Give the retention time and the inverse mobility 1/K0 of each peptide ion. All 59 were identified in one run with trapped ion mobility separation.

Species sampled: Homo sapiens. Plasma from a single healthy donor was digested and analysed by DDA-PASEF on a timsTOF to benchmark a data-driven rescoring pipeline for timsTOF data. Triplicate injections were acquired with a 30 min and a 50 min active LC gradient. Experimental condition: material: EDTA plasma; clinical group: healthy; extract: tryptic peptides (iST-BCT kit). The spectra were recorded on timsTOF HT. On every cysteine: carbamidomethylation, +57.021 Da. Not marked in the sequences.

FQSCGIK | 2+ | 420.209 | 12.7 min | 0.780
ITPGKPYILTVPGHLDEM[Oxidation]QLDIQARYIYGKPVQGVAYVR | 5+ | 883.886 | 50.0 min | 1.113
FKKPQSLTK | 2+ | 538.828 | 9.2 min | 0.869
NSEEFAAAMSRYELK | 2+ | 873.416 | 46.8 min | 1.174
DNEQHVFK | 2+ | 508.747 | 10.2 min | 0.846
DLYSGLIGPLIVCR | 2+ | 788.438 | 52.2 min | 1.047
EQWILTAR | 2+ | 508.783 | 45.1 min | 0.871
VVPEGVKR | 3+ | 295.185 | 8.4 min | 0.679
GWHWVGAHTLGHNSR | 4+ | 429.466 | 28.0 min | 0.779
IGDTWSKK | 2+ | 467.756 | 10.7 min | 0.811
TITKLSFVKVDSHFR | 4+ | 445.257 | 42.6 min | 0.754
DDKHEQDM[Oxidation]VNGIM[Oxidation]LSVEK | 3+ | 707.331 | 35.8 min | 0.895
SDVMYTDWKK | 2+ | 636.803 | 29.4 min | 0.951
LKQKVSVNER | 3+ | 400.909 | 6.7 min | 0.732
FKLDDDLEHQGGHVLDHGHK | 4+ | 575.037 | 32.7 min | 0.875
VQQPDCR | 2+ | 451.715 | 5.9 min | 0.798
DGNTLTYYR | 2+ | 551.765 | 26.5 min | 0.877
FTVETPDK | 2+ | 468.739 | 25.0 min | 0.815
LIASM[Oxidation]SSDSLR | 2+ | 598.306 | 22.7 min | 0.899
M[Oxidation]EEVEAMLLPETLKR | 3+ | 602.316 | 49.0 min | 0.919
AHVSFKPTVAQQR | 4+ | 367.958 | 18.4 min | 0.736
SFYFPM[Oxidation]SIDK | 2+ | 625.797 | 48.0 min | 0.943
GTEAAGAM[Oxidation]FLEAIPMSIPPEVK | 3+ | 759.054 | 51.8 min | 1.013
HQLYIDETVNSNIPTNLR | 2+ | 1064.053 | 46.9 min | 1.212
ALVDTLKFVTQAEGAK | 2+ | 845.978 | 50.1 min | 1.190
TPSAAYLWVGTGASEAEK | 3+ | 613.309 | 48.5 min | 0.929
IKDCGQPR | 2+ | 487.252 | 5.0 min | 0.843
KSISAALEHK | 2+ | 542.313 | 10.5 min | 0.900
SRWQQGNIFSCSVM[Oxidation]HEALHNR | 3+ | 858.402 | 38.1 min | 1.040
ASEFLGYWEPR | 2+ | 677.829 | 49.9 min | 0.984
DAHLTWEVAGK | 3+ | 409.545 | 37.3 min | 0.735
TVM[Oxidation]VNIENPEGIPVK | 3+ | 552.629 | 47.0 min | 0.803
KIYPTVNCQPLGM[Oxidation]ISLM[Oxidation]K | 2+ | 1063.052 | 47.1 min | 1.218
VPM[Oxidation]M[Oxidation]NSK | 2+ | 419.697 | 1.7 min | 0.746
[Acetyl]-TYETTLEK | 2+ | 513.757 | 15.9 min | 0.897
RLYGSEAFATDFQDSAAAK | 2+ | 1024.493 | 45.3 min | 1.227
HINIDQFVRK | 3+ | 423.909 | 34.1 min | 0.743
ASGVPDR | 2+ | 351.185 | 6.2 min | 0.705
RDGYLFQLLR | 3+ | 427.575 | 50.4 min | 0.750
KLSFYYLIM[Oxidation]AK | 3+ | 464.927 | 49.6 min | 0.764
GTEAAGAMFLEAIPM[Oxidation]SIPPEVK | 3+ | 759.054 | 51.7 min | 1.005
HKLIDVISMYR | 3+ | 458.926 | 46.8 min | 0.799
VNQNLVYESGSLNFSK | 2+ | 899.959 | 46.9 min | 1.124
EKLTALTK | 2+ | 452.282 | 15.3 min | 0.794
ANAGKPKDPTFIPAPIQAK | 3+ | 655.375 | 38.7 min | 0.901
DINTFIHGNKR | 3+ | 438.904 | 27.4 min | 0.749
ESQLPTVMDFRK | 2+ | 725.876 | 45.6 min | 1.014
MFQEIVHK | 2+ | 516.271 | 26.6 min | 0.848
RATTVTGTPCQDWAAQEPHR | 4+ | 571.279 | 27.6 min | 0.869
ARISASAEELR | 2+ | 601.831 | 19.3 min | 0.928
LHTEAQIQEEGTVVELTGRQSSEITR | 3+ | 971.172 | 45.0 min | 1.129
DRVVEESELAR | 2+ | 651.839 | 20.3 min | 0.941
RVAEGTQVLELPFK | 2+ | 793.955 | 48.8 min | 1.065
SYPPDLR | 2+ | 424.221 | 22.0 min | 0.809
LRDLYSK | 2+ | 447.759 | 12.9 min | 0.806
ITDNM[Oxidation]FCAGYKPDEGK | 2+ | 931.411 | 28.2 min | 1.072
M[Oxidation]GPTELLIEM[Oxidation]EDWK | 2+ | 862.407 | 49.7 min | 1.092
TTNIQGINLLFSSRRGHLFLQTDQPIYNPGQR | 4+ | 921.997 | 50.7 min | 1.023
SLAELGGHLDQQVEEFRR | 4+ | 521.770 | 47.0 min | 0.824